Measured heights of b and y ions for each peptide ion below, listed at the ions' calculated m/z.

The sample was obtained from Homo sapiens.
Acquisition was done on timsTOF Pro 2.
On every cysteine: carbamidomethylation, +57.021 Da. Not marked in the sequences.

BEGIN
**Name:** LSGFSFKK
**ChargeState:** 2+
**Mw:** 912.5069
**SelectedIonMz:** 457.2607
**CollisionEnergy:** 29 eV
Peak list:
1) (275.21;46) "y2"
2) (405.21;48) "b4"
3) (422.28;52) "y3"
4) (492.25;60) "b5"
5) (509.31;34) "y4"
6) (656.38;51) "y5"
7) (713.40;100) "y6"
8) (800.43;87) "y7"
END

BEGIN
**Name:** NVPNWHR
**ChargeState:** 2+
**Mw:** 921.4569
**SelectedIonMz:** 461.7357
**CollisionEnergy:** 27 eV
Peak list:
1) (214.12;6) "b2"
2) (312.18;4) "y2"
3) (425.21;5) "b4"
4) (498.26;6) "y3"
5) (612.30;13) "y4"
6) (709.35;100) "y5"
7) (748.35;8) "b6"
8) (808.42;5) "y6"
END

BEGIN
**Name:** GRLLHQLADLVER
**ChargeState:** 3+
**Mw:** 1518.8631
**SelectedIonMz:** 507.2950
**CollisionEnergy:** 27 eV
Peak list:
1) (351.69;48) "y6^2"
2) (353.21;43) "b6^2"
3) (403.23;100) "y3"
4) (409.75;43) "b7^2"
5) (440.30;30) "b4"
6) (472.26;85) "y8^2"
7) (502.79;54) "b9^2"
8) (516.31;47) "y4"
9) (577.36;28) "b5"
10) (608.86;36) "b11^2"
11) (631.34;38) "y5"
12) (702.38;34) "y6"
13) (705.42;27) "b6"
14) (815.46;35) "y7"
15) (943.52;38) "y8"
END

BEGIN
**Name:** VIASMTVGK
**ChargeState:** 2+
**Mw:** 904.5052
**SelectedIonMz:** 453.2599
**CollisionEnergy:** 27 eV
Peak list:
1) (213.16;40) "b2"
2) (284.20;20) "b3"
3) (303.20;18) "y3"
4) (371.23;19) "b4"
5) (404.25;18) "y4"
6) (535.29;43) "y5"
7) (603.32;26) "b6"
8) (622.32;24) "y6"
9) (693.36;100) "y7"
10) (806.44;55) "y8"
END

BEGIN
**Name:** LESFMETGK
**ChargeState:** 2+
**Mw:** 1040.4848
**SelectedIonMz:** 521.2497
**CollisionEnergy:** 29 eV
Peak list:
1) (243.13;53) "b2"
2) (305.18;62) "y3"
3) (434.22;24) "y4"
4) (565.27;50) "y5"
5) (712.33;30) "y6"
6) (799.37;100) "y7"
7) (895.39;56) "b8"
8) (928.41;37) "y8"
END

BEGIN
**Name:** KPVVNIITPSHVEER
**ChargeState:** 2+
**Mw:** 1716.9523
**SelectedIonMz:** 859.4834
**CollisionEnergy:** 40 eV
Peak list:
1) (304.16;68) "y2"
2) (325.22;72) "b3"
3) (538.33;62) "b5"
4) (651.42;65) "b6"
5) (764.50;65) "b7"
6) (853.42;41) "y7"
7) (865.55;70) "b8"
8) (954.46;100) "y8"
9) (1067.55;50) "y9"
10) (1180.63;36) "y10"
11) (1285.76;44) "b12"
12) (1294.68;60) "y11"
13) (1414.81;26) "b13"
14) (1492.81;57) "y13"
15) (1589.86;41) "y14"
END

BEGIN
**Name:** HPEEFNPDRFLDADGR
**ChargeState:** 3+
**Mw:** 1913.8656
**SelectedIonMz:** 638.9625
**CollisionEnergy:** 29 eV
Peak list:
1) (533.23;61) "y5"
2) (638.31;5) "y11^2"
3) (793.38;40) "y7"
4) (840.88;62) "y14^2"
5) (842.37;65) "b14^2"
6) (889.41;100) "y15^2"
7) (966.40;28) "b8"
END

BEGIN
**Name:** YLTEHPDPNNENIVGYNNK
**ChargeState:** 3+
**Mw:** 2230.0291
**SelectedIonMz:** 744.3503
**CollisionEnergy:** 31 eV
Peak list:
1) (277.15;40) "b2"
2) (375.20;44) "y3"
3) (378.20;32) "b3"
4) (538.26;58) "y4"
5) (582.79;64) "y10^2"
6) (591.26;36) "b10^2"
7) (595.28;100) "y5"
8) (644.30;25) "b5"
9) (655.79;61) "b11^2"
10) (688.33;39) "y12^2"
11) (694.35;74) "y6"
12) (712.81;57) "b12^2"
13) (769.35;61) "b13^2"
14) (807.44;31) "y7"
15) (818.88;71) "b14^2"
16) (847.39;43) "b15^2"
17) (856.38;60) "b7"
18) (862.90;31) "y15^2"
19) (921.48;74) "y8"
20) (977.95;75) "y17^2"
21) (1050.52;38) "y9"
22) (1067.48;37) "b9"
23) (1164.56;25) "y10"
24) (1310.56;31) "b11"
25) (1424.61;24) "b12"
END

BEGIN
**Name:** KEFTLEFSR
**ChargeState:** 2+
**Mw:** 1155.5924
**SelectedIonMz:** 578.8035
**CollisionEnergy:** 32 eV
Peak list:
1) (409.22;31) "y3"
2) (538.26;100) "y4"
3) (619.34;29) "b5"
4) (651.35;91) "y5"
5) (748.39;53) "b6"
6) (752.39;62) "y6"
7) (899.46;74) "y7"
8) (982.49;10) "b8"
9) (1028.50;77) "y8"
END

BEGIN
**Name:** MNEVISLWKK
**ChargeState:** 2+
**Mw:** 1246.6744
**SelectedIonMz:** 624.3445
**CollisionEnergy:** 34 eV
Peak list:
1) (246.09;68) "b2"
2) (375.13;72) "b3"
3) (461.29;77) "y3"
4) (474.20;47) "b4"
5) (661.40;84) "y5"
6) (774.49;60) "y6"
7) (873.56;28) "y7"
8) (1002.60;100) "y8"
END

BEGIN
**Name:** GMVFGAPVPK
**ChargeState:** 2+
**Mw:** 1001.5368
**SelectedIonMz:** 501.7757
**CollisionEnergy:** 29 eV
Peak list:
1) (244.17;68) "y2"
2) (440.29;85) "y4"
3) (568.35;99) "y6"
4) (715.41;74) "y7"
5) (814.48;100) "y8"
END

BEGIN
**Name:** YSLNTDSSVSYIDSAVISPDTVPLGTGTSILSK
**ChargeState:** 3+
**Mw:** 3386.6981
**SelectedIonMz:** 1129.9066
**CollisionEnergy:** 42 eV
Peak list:
1) (537.31;57) "y11^2"
2) (694.30;37) "b6"
3) (743.41;38) "y15^2"
4) (781.34;35) "b7"
5) (786.93;100) "y16^2"
6) (843.47;81) "y17^2"
7) (863.48;54) "y9"
8) (868.37;40) "b8"
9) (893.00;65) "y18^2"
10) (967.44;31) "b9"
11) (1054.47;29) "b10"
12) (1073.62;76) "y11"
13) (1086.09;70) "y22^2"
14) (1330.62;63) "b12"
15) (1485.82;34) "y15"
16) (1572.85;42) "y16"
17) (1603.71;52) "b15"
END

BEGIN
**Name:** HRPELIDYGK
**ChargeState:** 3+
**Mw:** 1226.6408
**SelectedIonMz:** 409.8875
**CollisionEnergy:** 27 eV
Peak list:
1) (204.13;29) "y2"
2) (260.63;28) "b4^2"
3) (294.17;28) "b2"
4) (317.18;52) "b5^2"
5) (367.20;43) "y3"
6) (373.72;34) "b6^2"
7) (391.22;17) "b3"
8) (431.23;72) "b7^2"
9) (467.75;5) "y8^2"
10) (482.22;38) "y4"
11) (512.76;24) "b8^2"
12) (520.26;74) "b4"
13) (541.27;25) "b9^2"
14) (545.80;39) "y9^2"
15) (595.31;17) "y5"
16) (633.35;100) "b5"
17) (708.39;22) "y6"
18) (746.43;33) "b6"
19) (837.44;19) "y7"
20) (861.46;70) "b7"
21) (934.49;24) "y8"
22) (1024.52;4) "b8"
END

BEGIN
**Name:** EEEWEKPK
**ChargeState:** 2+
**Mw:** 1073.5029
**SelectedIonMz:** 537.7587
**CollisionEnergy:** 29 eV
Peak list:
1) (259.09;63) "b2"
2) (372.26;58) "y3"
3) (388.14;86) "b3"
4) (501.30;96) "y4"
5) (687.38;100) "y5"
6) (703.26;65) "b5"
7) (816.43;62) "y6"
END